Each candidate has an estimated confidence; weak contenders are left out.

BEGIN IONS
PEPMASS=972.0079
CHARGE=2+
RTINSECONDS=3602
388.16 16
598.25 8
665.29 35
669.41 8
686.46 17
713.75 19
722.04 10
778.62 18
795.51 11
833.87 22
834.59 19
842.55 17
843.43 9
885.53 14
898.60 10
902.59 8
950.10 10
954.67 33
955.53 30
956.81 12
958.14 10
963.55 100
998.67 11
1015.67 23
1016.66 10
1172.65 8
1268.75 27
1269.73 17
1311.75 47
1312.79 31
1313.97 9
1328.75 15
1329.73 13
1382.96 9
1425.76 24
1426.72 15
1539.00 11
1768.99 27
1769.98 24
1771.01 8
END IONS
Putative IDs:
- MQQLNPSEISELIRER: 0.99
Modifications: none; Precursor error: +3.6 ppm; Share of listed intensity explained: 51%; Observed mass: 1942.001 Da; Order taken from the database: M1-Q2, P6-E8, S10-E11, L12-E15
Identified fragments:
ion	m/z
b3	388.16
b5-17	598.25
y11^2	665.29
y5-17	669.41
y5	686.46
y12^2	722.04
y13^2	778.62
y14^2	842.55
y7-17	885.53
y7	902.59
y8-17	998.67
y8	1015.67
y8+i	1016.66
y11-17	1311.75
y11-17+i	1312.79
y11	1328.75
y11+i	1329.73
y12-17	1425.76
y12-17+i	1426.72
b15	1768.99
b15+i	1769.98

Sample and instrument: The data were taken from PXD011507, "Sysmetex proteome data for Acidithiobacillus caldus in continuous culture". Species: Acidithiobacillus caldus. The sample: strain: DSM 8584; genome: GCF_000175575.2; setting: axenic continuous culture, 38 °C; medium: Mackintosh basal salt medium with 5 mM potassium tetrathionate, pH 2.0. Digestion of the proteins employed trypsin. Mass spectrometer LTQ Orbitrap Elite, fragmentation CID. Low-resolution MS/MS; allow 0.5 m/z on fragment masses.